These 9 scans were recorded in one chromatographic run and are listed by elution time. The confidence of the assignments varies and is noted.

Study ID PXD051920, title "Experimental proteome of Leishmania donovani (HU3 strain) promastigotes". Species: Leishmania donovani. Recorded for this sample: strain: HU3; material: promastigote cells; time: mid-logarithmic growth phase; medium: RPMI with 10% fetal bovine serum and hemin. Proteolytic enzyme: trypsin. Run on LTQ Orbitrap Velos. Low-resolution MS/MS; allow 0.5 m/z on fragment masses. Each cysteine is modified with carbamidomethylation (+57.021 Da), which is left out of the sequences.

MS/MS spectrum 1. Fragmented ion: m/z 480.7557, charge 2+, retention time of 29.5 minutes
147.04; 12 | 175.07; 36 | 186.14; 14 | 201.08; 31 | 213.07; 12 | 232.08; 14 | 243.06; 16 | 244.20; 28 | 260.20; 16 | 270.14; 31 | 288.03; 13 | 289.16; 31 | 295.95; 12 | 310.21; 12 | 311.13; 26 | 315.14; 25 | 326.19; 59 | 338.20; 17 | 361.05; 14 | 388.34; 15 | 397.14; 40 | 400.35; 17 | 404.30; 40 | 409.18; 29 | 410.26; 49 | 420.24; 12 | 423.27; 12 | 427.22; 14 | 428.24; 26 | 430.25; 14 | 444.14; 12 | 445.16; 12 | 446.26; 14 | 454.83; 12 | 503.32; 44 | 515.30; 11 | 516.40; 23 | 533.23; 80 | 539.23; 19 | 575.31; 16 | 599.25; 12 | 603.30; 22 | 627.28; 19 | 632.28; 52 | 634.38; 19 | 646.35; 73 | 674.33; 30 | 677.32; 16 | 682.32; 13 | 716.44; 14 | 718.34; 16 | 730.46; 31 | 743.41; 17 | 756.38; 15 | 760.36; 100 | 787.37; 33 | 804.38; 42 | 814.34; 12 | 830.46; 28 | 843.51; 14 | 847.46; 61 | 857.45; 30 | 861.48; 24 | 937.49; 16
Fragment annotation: 147.04 (y1), 201.08 (b2), 289.16 (y3), 311.13 (b3-H2O), 388.34 (y4), 430.25 (a4), 503.32 (y5), 632.28 (y6), 743.41 (b7), 760.36 (y7), 814.34 (b8), 847.46 (y8)
Putative IDs:
* ISQEDVAAK 99%
Molecular formula: C40H69N11O16
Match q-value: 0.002

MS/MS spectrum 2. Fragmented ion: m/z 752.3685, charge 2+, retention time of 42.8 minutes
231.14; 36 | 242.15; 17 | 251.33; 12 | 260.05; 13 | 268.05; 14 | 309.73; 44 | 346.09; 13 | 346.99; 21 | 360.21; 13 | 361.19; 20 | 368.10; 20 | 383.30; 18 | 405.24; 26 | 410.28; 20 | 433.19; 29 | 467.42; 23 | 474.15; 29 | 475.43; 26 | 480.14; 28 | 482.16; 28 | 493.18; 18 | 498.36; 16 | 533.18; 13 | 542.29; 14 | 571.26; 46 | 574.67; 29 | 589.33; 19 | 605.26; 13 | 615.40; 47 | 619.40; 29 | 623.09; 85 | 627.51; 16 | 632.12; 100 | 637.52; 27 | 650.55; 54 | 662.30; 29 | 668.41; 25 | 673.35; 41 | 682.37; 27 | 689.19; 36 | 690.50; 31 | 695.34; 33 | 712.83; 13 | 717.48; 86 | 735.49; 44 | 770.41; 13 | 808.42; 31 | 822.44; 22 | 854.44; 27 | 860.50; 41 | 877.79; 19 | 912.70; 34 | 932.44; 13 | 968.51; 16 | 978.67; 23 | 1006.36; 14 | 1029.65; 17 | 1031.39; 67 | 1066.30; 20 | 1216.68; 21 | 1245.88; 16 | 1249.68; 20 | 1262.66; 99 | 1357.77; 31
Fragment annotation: 242.15 (b3), 361.19 (y8 2+), 405.24 (y4-NH3), 467.42 (b6), 632.12 (y14 2+), 650.55 (y7), 682.37 (b8), 822.44 (y9), 854.44 (b10), 932.44 (y10-H2O), 968.51 (b12), 1262.66 (y14), 1357.77 (b16)
Putative IDs:
* AAVPGASQTAGGNGSMK 70%

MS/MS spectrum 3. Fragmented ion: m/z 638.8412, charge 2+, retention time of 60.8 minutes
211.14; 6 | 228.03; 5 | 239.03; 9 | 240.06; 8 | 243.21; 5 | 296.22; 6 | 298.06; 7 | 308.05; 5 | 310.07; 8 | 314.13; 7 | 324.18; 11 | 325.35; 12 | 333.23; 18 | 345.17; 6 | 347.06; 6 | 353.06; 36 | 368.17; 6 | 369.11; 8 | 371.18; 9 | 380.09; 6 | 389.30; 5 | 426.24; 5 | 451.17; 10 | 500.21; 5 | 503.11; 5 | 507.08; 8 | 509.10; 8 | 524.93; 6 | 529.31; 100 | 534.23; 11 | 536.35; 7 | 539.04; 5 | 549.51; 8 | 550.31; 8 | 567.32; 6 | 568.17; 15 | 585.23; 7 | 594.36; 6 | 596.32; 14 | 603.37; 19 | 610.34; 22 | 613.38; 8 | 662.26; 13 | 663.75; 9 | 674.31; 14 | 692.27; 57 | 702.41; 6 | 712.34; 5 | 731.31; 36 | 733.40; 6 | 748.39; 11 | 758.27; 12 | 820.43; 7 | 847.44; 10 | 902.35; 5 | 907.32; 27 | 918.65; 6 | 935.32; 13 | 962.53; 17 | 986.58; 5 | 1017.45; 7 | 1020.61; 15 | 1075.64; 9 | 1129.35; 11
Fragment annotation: 239.03 (b2-H2O), 333.23 (y3), 353.06 (b3-NH3), 529.31 (y5), 567.32 (b5-H2O), 585.23 (b5), 674.31 (y6-H2O), 692.27 (y6), 731.31 (b6-NH3), 748.39 (b6), 820.43 (y7), 1020.61 (y9)
Putative IDs:
* QQLSQYPVGTR 95%
Molecular formula: C55H89N17O18
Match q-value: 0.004

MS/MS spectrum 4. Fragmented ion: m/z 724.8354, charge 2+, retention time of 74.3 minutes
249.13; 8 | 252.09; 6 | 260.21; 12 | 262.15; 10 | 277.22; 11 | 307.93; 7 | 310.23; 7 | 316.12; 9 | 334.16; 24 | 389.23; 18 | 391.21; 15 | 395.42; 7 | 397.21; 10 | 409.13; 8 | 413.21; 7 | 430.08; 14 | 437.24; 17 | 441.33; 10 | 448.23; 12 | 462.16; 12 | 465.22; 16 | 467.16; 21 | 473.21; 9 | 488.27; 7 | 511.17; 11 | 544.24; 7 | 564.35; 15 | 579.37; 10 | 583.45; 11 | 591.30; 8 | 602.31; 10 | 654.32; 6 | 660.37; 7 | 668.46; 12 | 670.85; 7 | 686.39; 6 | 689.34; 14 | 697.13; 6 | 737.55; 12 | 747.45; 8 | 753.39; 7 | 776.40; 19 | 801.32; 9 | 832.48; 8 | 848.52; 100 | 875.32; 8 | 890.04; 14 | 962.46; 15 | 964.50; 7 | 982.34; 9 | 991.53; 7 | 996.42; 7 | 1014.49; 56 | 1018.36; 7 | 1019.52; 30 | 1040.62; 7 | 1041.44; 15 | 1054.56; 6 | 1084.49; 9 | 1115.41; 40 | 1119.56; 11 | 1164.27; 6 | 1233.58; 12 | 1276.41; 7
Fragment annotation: 316.12 (b3-H2O), 334.16 (b3), 467.16 (y3), 964.50 (b9-H2O), 982.34 (b9), 996.42 (y8-H2O), 1014.49 (y8), 1115.41 (y9)
Putative IDs:
* SVFTGCQTTYER 25%

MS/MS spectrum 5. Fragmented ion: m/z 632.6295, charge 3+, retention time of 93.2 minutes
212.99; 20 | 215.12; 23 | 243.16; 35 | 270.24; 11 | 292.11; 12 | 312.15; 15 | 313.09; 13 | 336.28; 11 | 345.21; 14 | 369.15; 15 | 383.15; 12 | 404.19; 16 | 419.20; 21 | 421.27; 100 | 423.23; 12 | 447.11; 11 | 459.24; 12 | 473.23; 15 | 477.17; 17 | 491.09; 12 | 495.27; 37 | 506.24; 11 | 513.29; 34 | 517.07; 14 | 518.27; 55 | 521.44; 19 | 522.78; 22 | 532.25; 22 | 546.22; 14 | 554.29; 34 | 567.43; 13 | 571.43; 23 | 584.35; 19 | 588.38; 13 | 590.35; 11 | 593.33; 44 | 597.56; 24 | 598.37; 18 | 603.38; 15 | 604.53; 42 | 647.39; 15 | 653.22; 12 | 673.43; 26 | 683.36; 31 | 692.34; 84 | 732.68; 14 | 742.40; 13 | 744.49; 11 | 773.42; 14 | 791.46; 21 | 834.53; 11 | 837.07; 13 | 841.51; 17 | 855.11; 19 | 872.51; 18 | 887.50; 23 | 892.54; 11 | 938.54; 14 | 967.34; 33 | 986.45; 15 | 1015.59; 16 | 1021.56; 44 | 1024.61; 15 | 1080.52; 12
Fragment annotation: -
Putative IDs: no reliable match

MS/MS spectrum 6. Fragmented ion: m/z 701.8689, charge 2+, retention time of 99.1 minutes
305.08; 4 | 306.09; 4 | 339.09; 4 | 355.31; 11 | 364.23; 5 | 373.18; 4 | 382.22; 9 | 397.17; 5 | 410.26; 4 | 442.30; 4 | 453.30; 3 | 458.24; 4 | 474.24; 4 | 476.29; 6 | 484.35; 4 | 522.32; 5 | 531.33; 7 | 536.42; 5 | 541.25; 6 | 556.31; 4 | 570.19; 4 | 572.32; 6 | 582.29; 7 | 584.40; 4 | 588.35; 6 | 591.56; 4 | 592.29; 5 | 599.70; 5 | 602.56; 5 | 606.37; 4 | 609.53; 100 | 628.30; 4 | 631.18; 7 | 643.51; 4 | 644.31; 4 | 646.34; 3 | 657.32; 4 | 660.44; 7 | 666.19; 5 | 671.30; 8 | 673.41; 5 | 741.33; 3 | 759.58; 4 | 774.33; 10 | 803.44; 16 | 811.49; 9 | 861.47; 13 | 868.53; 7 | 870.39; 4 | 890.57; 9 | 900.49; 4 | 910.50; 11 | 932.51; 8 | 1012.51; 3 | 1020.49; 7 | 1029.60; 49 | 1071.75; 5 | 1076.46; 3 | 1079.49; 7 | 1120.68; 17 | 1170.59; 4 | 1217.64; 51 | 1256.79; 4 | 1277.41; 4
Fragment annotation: 397.17 (y3), 476.29 (b5-NH3), 592.29 (b6), 609.53 (y11 2+), 811.49 (y7), 910.50 (y8), 1120.68 (y10), 1217.64 (y11), 1256.79 (b12)
Putative IDs:
* GQPPIVDGELYSK 65%

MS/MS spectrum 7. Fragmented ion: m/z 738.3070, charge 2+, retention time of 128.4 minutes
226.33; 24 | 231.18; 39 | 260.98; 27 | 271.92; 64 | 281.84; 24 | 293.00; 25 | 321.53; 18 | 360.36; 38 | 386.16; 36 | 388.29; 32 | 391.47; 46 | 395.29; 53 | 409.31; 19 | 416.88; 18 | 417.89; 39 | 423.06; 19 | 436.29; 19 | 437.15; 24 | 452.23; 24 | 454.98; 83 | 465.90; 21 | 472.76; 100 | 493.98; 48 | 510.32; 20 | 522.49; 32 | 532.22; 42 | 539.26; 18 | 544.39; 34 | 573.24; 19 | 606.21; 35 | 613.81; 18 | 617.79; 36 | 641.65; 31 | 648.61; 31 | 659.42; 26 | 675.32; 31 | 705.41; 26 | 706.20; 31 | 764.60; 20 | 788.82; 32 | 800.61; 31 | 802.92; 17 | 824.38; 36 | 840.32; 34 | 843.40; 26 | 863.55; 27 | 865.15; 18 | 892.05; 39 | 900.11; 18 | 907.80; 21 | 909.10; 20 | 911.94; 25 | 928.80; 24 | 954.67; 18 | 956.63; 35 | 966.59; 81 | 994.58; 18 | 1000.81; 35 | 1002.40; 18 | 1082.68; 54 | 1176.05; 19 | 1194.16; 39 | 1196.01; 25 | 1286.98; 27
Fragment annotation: -
Putative IDs: none found

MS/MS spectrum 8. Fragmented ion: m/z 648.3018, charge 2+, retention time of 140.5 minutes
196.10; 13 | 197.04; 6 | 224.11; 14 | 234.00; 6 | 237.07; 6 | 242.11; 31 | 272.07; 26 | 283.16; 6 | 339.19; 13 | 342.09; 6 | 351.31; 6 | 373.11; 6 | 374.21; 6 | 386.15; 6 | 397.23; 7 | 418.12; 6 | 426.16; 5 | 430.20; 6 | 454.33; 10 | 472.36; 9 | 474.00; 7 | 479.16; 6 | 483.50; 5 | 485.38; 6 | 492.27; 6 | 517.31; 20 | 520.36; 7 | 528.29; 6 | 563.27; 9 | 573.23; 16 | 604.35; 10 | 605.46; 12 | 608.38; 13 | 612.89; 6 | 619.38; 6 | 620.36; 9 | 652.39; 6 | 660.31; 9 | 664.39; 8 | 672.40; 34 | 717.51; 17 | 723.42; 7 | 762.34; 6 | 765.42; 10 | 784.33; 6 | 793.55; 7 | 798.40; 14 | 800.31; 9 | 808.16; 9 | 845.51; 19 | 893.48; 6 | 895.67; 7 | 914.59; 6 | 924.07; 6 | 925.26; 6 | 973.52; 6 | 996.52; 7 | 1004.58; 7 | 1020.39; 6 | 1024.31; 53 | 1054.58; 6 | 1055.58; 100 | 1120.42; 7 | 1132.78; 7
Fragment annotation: -
Putative IDs: unknown

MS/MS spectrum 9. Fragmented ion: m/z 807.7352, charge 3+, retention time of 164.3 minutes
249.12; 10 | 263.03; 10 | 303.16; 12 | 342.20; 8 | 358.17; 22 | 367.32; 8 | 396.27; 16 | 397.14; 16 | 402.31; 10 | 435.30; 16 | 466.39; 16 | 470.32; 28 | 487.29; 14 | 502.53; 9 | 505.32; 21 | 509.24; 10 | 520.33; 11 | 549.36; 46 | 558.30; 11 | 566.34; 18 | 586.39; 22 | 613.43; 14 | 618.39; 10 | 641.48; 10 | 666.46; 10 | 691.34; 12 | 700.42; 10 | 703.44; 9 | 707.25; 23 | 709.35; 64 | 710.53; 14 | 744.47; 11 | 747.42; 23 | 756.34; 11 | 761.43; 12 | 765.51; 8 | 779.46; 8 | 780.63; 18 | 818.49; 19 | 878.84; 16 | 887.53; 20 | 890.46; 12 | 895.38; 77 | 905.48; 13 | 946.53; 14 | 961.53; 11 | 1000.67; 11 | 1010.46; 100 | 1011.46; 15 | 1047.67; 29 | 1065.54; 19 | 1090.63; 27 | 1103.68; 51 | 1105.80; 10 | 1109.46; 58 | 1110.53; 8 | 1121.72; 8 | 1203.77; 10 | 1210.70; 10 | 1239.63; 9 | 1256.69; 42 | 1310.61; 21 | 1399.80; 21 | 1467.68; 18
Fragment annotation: 263.03 (b2), 470.32 (y3-NH3), 487.29 (y3), 520.33 (b5), 549.36 (b10-H2O 2+), 558.30 (b10 2+), 666.46 (b12 2+), 709.35 (b13 2+), 744.47 (y5), 761.43 (b7), 895.38 (y14 2+), 1090.63 (y8)
Putative IDs:
* VYGSLLQPPCESSCVQERRR 75%